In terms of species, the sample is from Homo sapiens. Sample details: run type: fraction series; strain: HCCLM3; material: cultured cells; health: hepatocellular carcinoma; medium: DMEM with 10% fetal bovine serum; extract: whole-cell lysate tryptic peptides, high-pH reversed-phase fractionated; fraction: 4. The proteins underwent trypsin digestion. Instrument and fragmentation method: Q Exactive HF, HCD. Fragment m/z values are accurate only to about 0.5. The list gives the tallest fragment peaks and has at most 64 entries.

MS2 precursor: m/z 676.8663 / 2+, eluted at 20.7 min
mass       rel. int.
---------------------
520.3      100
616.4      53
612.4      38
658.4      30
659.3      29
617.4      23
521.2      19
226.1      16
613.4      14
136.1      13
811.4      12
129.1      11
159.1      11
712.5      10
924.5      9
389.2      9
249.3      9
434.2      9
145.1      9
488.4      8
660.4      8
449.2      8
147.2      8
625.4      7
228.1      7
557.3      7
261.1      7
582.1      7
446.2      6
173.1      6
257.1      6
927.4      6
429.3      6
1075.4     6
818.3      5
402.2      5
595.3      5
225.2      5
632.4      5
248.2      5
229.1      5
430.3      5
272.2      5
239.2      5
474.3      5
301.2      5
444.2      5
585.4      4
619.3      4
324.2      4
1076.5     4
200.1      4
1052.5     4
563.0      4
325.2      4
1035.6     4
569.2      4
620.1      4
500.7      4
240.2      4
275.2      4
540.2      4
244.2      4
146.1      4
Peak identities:
147.2	y1+
261.1	y2+
389.2	y3+
488.4	y4+
625.4	y5+
712.5	y6+
811.4	y7+
924.5	y8+
1052.5	y9+
173.1	b2+
301.2	b3+
429.3	b4+
129.1	y1-H2O+
244.2	y2-NH3+
1035.6	y9-NH3+
145.1	a2+
Best match: TAQQIVSHVQNK
Match probability: 99%
PTMs: none
Formula: C57H97N19O19
Theoretical neutral mass: 1351.7208 Da
Organism: Homo sapiens
Peptide ends: one end was not made by the enzyme
Order taken from the database: T1-A2